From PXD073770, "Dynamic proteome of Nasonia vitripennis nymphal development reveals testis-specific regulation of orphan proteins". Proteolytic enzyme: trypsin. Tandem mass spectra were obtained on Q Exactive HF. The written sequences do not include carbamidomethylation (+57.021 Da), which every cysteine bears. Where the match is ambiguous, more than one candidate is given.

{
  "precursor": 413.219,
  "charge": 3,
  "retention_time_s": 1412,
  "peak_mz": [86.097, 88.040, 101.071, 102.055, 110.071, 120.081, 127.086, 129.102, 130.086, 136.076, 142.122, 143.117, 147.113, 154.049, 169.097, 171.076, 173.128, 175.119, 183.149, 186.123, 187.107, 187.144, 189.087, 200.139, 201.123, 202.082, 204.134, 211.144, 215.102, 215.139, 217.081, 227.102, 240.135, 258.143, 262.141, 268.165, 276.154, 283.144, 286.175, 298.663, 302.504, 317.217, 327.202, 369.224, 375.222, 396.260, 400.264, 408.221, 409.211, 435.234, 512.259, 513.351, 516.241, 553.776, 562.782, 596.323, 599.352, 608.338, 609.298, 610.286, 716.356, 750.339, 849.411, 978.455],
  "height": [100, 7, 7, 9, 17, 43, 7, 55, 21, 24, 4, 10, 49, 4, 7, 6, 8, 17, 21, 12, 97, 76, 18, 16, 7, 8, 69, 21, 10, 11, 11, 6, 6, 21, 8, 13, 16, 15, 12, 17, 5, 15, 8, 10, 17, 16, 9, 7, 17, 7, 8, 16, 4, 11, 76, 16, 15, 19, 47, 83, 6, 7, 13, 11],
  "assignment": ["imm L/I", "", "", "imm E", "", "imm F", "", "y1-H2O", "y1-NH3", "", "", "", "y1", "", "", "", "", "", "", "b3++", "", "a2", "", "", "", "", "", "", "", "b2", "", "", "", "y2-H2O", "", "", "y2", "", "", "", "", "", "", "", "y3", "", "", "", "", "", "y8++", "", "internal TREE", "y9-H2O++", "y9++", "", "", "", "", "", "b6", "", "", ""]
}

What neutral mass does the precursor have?
1236.635 Da, i.e. (m/z − 1.00728) × 3.

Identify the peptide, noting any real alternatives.
#1 LTREESFVEK - 99%

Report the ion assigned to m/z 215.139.
The peak at m/z 215.139 belongs to b2, i.e. the first 2 residues (LT), charge 1+.

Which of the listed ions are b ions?
b2, b3 and b6.

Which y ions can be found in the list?
y1, y2, y3, y8 and y9.